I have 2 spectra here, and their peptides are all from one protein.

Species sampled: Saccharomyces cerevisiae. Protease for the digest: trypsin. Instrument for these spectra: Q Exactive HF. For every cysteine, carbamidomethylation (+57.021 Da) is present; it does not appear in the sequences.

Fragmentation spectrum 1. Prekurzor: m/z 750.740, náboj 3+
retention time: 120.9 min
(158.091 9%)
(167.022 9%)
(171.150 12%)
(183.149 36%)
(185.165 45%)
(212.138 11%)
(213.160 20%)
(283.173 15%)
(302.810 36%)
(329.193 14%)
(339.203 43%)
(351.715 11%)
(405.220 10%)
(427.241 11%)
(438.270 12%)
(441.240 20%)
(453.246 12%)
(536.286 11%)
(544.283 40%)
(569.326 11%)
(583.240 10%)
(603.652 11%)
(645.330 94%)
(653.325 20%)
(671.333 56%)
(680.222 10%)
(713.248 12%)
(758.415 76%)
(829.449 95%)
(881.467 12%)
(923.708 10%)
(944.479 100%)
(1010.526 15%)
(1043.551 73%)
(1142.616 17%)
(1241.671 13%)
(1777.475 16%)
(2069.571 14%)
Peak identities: 329.19 y3; 544.28 y5; 645.33 y6; 758.42 y7; 829.45 y8; 944.48 y9; 1043.55 y10; 1142.62 y11; 213.16 b2; 671.33 b6; 881.47 b8; 158.09 y1-NH3; 1010.53 y19-H2O 2+; 653.33 b6-H2O; 185.17 a2; 339.20 PIQ internal; 438.27 PIQV internal; 453.25 QNPI internal
Proposed peptide: VLTDQNPIQVVVDAITNTGPR (0.99)

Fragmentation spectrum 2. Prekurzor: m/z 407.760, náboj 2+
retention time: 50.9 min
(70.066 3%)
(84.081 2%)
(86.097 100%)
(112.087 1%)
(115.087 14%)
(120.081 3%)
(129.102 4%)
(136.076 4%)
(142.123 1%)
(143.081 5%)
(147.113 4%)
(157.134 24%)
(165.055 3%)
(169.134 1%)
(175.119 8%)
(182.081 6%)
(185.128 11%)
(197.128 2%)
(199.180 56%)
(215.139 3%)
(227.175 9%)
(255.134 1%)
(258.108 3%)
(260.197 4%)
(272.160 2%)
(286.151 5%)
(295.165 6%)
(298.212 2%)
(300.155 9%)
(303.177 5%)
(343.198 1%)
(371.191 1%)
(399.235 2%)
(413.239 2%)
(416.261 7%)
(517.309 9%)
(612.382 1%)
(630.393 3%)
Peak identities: 175.12 y1; 303.18 y3; 416.26 y4; 517.31 y5; 630.39 y6; 185.13 b2; 298.21 b3; 286.15 y3-NH3; 399.24 y4-NH3; 612.38 y6-H2O; 157.13 a2; 197.13 LT-H2O internal; 199.18 LL-CO internal; 215.14 LT internal; 227.18 LL internal; 272.16 TIG internal; 343.20 TIGA internal; 86.10 imm(L/I); 112.09 imm(R-NH3)
Proposed peptide: ALLTIGAR (0.99)

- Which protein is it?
  Small ribosomal subunit protein uS7 (RPS5, P26783).

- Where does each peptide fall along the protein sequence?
  VLTDQNPIQVVVDAITNTGPR (123-143), ALLTIGAR (173-180).

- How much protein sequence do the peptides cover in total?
  The peptides cover 29 of the 225 residues, i.e. 13%.